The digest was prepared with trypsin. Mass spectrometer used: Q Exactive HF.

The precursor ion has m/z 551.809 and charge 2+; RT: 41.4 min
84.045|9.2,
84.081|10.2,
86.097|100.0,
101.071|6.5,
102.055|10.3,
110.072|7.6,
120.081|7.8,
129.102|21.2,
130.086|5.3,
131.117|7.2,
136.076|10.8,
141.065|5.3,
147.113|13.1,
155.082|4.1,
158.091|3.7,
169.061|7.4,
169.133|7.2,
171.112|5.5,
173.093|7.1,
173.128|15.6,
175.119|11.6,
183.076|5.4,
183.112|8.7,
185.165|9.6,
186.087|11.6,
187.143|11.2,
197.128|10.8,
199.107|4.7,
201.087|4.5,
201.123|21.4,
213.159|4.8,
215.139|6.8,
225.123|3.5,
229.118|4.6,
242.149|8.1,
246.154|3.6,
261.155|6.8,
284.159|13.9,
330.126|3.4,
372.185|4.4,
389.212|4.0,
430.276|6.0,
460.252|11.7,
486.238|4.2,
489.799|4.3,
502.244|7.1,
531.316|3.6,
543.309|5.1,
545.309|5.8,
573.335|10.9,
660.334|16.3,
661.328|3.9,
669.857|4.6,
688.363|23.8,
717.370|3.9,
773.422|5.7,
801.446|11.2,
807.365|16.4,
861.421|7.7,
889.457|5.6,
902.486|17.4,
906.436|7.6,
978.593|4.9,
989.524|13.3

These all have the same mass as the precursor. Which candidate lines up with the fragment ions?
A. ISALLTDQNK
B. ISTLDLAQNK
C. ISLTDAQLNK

B, namely ISTLDLAQNK.

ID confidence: 99%
Fragment annotation: 84.045 = imm(Q-NH3), 84.081 = imm(K-NH3), 86.097 = imm(L/I), 101.071 = imm(Q), 129.102 = y1-H2O, 130.086 = y1-NH3, 147.113 = y1, 173.128 = a2, 183.112 = b2-H2O, 187.143 = int. TL-CO, 197.128 = int. TL-H2O, 201.123 = b2, 215.139 = int. TL, 229.118 = int. LD, 261.155 = y2, 284.159 = b3-H2O, 372.185 = y3-NH3, 389.212 = y3, 460.252 = y4, 573.335 = y5, 688.363 = y6, 801.446 = y7, 902.486 = y8, 989.524 = y9